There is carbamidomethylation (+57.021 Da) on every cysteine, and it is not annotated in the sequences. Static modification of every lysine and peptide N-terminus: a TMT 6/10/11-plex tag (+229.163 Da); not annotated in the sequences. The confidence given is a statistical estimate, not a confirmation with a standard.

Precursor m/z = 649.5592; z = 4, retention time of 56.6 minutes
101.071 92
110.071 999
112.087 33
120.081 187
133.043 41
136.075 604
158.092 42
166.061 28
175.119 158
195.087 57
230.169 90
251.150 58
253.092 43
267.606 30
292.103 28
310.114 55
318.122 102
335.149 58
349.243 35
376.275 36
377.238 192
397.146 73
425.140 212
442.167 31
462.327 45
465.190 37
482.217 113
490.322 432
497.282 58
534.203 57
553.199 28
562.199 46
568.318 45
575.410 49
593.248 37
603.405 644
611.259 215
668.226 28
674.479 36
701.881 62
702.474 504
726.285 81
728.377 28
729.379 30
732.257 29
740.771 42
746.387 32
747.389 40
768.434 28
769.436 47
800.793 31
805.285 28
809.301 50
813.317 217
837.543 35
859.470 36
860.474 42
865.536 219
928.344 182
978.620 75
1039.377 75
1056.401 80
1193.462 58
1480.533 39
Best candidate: FLLVYLHGDDHQDSDEFCR
P(correct): 99%
Chemical formula: C112[13C]4H168N29[15N]O36S
Theoretical neutral mass: 2594.2063 Da
Intensity explained: 89%
Cleavages seen: 16 of 18
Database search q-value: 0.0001
Precursor neutral mass: 2594.208 Da
Annotation:
101.071 Q immonium
110.071 H immonium
112.087 R-NH3 immonium
120.081 F immonium
133.043 C(cam) immonium
136.075 Y immonium
158.092 y1-NH3
175.119 y1
195.087 internal HG
230.169 intact tag
251.150 internal LH
253.092 internal DH
310.114 internal HGD
318.122 y2-NH3
335.149 y2
349.243 a1
377.238 b1
425.140 internal HGDD
462.327 a2
465.190 y3-NH3
482.217 y3
490.322 b2
575.410 a3
593.248 y4-H2O
603.405 b3
611.259 y4
674.479 a4
701.881 b10^2
702.474 b4
726.285 y5
732.257 y12-NH3^2
740.771 y12^2
800.793 y13-NH3^2
809.301 y13^2
813.317 y6
837.543 a5
865.536 b5
928.344 y7
978.620 b6
1039.377 y8-NH3
1056.401 y8
1193.462 y9
1480.533 y12
Probable co-eluting peptide: SSGPTSLFAVTVAPPGAR, charge 3, m/z 648.70; its peaks: y5 497.282, y6 568.318, b6 746.387, y8 768.434, b7 859.470

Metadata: The sample was taken from Homo sapiens. Sample conditions: strain: A549; material: cells; time: 3 days after transfection; medium: DMEM with 10% fetal calf serum; mixed conditions: siControl and siKMT9alpha knock-down, 4 replicates each. Cleavage enzyme: trypsin. MS2 spectra: HCD, acquired on Q Exactive.